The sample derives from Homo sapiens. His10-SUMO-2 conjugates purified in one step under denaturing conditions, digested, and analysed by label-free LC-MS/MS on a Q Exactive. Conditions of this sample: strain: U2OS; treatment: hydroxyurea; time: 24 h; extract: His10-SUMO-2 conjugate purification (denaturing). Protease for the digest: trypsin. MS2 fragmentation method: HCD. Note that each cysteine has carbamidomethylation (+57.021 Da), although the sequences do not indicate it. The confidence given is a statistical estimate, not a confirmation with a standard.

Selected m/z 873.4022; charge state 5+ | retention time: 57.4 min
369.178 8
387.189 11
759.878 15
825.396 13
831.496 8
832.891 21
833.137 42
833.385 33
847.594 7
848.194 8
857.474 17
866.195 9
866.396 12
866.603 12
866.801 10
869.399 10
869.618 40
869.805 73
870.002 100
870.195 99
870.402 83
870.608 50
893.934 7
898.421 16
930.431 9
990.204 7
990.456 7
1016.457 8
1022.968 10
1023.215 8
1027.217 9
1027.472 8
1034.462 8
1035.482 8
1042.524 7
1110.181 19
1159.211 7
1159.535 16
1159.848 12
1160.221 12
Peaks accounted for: 369.178 [b3-H2O]; 387.189 [b3]; 759.878 [y14(2+)]; 825.396 [y15(2+)]; 869.399 [b7-H2O]; 869.805 [precursor-NH3(5+)]; 870.002 [precursor-NH3(5+) 13C]; 870.195 [precursor-NH3(5+) 13C2]; 870.402 [precursor-NH3(5+) 13C3]; 893.934 [y16(2+)]; 1016.457 [b8-H2O]; 1034.462 [b8]; 1110.181 [y29(3+)]; 1159.211 [y30(3+)]
Hits: {"EKEEEELFPESERPEMLSEQEHMSISGSSARHMVMQK selected as M+1": 0.55, "other": 0.45}
Measured neutral mass: 4361.975 Da (M+1 peak)